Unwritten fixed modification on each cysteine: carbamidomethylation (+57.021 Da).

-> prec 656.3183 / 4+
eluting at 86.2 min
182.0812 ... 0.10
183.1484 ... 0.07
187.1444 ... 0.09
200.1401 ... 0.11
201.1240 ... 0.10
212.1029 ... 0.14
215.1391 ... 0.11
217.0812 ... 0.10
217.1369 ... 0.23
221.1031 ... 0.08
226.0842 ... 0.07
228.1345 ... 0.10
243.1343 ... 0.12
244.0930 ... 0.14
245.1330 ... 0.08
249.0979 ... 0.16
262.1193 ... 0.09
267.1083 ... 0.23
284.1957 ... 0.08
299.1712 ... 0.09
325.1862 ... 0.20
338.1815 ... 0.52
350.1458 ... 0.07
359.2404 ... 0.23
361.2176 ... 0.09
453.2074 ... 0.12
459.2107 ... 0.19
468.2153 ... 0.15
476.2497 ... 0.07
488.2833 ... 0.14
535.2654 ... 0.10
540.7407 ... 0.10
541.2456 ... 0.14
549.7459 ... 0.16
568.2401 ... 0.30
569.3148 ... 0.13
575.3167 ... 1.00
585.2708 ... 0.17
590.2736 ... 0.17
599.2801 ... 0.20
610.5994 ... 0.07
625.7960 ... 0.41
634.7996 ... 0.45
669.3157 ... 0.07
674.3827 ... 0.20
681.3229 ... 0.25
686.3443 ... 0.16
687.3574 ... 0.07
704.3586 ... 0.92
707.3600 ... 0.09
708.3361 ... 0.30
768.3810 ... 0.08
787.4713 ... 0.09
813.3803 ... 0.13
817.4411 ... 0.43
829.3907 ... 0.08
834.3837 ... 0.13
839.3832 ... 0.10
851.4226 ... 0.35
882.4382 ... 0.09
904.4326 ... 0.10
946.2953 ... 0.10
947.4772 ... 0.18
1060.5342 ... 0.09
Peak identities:
mz,ion
359.2404,y3+
488.2833,y4+
575.3167,y5+
704.3586,y6+
817.4411,y7+
1060.5342,y9+
267.1083,b2+
468.2153,b8++
549.7459,b9++
599.2801,b10++
634.7996,b11++
708.3361,b12++
686.3443,y6-H2O+
669.3157,y11-NH3++
904.4326,y15-NH3++
249.0979,b2-H2O+
350.1458,b3-H2O+
459.2107,b8-H2O++
540.7407,b9-H2O++
590.2736,b10-H2O++
625.7960,b11-H2O++
187.1444,int IT-CO
215.1391,int IT
217.0812,int TD
226.0842,int NE-H2O
243.1343,int EL
244.0930,int NE
262.1193,int FN
First choice: EHTTDITHYVAFFNELESELAR
Assignment confidence: near certain
Molecular formula: C117H172N30O39
Calculated monoisotopic mass: 2621.2398 Da
Precursor error: +1.6 ppm
Intensity explained: 56%
Bonds covered: 12 of 21
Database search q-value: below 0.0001

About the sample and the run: Peptides were produced with trypsin as the protease. Fragmentation type: HCD.